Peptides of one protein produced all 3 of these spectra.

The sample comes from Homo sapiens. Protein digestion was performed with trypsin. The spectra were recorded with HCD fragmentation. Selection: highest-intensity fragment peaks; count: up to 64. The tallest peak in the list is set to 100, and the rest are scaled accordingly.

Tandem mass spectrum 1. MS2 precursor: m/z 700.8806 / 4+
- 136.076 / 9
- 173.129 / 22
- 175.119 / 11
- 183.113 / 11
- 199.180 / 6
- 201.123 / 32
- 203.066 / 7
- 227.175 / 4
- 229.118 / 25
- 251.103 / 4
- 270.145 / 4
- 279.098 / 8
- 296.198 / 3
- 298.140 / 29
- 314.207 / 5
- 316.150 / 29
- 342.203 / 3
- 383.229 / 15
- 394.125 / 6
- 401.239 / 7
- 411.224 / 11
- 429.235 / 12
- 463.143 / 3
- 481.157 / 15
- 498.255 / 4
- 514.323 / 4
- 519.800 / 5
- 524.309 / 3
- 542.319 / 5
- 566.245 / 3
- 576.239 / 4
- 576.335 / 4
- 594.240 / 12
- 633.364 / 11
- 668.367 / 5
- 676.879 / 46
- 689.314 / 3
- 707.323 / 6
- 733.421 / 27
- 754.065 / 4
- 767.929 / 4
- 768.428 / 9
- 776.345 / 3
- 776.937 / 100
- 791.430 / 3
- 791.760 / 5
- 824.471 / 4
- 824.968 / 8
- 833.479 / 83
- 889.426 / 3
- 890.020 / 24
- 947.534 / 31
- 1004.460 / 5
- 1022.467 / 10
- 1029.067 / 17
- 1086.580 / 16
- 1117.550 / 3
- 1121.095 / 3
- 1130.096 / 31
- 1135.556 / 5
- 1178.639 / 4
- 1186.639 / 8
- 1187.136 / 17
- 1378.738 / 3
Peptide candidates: {"LDSLLSDYDILSLSNIQQHSVRKR": "near certain, 99%"}
Fragment matches:
* 136.076 = immonium Y
* 175.119 = y1
* 199.180 = internal LL-CO
* 201.123 = a2
* 203.066 = internal DS
* 227.175 = internal LL
* 229.118 = b2
* 251.103 = internal DY-CO
* 279.098 = internal DY
* 298.140 = b3-H2O
* 314.207 = y5-H2O^2
* 316.150 = b3
* 342.203 = internal DIL
* 383.229 = y6-NH3^2
* 394.125 = internal DYD
* 401.239 = a4
* 411.224 = b4-H2O
* 429.235 = b4
* 481.157 = internal SDYD
* 514.323 = a5
* 519.800 = y8^2
* 524.309 = b5-H2O
* 542.319 = b5
* 633.364 = y10^2
* 668.367 = y11-NH3^2
* 676.879 = y11^2
* 733.421 = y12^2
* 767.929 = y13-H2O^2
* 768.428 = y13-NH3^2
* 776.937 = y13^2
* 791.430 = y20^3
* 791.760 = y20^3+i
* 824.471 = y14-H2O^2
* 824.968 = y14-NH3^2
* 833.479 = y14^2
* 889.426 = b8-H2O
* 890.020 = y15^2
* 947.534 = y16^2
* 1004.460 = b9-H2O
* 1022.467 = b9
* 1029.067 = y17^2
* 1086.580 = y18^2
* 1117.550 = b10-H2O
* 1121.095 = y19-H2O^2
* 1130.096 = y19^2
* 1135.556 = b10
* 1186.639 = y20^2
* 1187.136 = y20^2+i

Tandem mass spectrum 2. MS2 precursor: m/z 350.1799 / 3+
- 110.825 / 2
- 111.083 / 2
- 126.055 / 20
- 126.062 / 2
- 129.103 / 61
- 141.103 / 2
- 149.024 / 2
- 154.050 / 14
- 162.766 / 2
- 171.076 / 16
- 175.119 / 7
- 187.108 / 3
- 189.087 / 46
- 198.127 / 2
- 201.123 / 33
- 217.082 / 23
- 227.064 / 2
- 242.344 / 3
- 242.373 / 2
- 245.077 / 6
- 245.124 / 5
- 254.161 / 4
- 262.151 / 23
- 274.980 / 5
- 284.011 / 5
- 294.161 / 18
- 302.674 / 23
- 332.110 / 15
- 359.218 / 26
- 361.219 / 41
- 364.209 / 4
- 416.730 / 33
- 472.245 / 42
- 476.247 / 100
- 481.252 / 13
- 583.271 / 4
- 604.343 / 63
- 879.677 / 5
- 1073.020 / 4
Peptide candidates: {"SEDIKN(+0.98)VSR": "near certain, 99%"}
Fragment matches:
* 175.119 = y1
* 187.108 = internal VS
* 189.087 = a2
* 217.082 = b2
* 245.077 = internal ED
* 245.124 = y2-NH3
* 262.151 = y2
* 294.161 = y5-NH3^2
* 302.674 = y5^2
* 332.110 = b3
* 359.218 = y6^2
* 361.219 = y3
* 416.730 = y7^2
* 472.245 = y8-H2O^2
* 476.247 = y4
* 481.252 = y8^2
* 604.343 = y5

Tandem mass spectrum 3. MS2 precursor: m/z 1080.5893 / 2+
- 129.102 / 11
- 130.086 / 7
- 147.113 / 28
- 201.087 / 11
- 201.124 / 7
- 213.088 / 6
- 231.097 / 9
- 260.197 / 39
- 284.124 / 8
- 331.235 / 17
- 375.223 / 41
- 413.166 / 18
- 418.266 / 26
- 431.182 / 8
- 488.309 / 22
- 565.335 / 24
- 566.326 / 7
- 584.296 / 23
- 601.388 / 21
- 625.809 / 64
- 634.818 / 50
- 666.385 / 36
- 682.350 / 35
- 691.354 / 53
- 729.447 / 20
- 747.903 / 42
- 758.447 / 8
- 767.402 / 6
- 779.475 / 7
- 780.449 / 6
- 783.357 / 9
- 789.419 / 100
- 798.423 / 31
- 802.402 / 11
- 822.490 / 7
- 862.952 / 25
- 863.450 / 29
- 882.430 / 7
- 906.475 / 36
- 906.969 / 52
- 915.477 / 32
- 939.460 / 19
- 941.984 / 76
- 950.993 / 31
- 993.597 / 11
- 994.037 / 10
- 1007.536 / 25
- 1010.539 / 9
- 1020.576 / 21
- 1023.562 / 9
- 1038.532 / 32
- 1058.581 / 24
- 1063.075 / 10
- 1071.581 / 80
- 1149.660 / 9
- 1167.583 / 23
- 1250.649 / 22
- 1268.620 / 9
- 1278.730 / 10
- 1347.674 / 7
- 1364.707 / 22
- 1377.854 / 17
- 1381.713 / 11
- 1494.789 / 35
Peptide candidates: {"RDLQTSTHVETLLTFSALK": "near certain, 99%"}
Fragment matches:
* 129.102 = y1-H2O
* 130.086 = y1-NH3
* 147.113 = y1
* 213.088 = internal ET-H2O
* 231.097 = internal ET
* 260.197 = y2
* 331.235 = y3
* 418.266 = y4
* 565.335 = y5
* 584.296 = b10^2
* 625.809 = b11-H2O^2
* 634.818 = b11^2
* 666.385 = y6
* 682.350 = b12-H2O^2
* 691.354 = b12^2
* 747.903 = b13^2
* 779.475 = y7
* 789.419 = b14-H2O^2
* 798.423 = b14^2
* 802.402 = b7
* 862.952 = b15-H2O^2
* 863.450 = b15-NH3^2
* 906.475 = b16-H2O^2
* 906.969 = b16-NH3^2
* 915.477 = b16^2
* 939.460 = b8
* 941.984 = b17-H2O^2
* 950.993 = b17^2
* 993.597 = y9
* 994.037 = y18-NH3^2
* 1007.536 = b18^2
* 1010.539 = a9
* 1038.532 = b9
* 1071.581 = precursor-H2O^2
* 1167.583 = b10
* 1268.620 = b11
* 1381.713 = b12
* 1494.789 = b13

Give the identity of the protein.
Disintegrin and metalloproteinase domain-containing protein 17 (ADAM17, P78536).

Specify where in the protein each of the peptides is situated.
LDSLLSDYDILSLSNIQQHSVRKR (35-58), RDLQTSTHVETLLTFSALK (58-76), SEDIKNVSR (169-177).

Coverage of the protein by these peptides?
Coverage: 51 of 824 residues, 6%.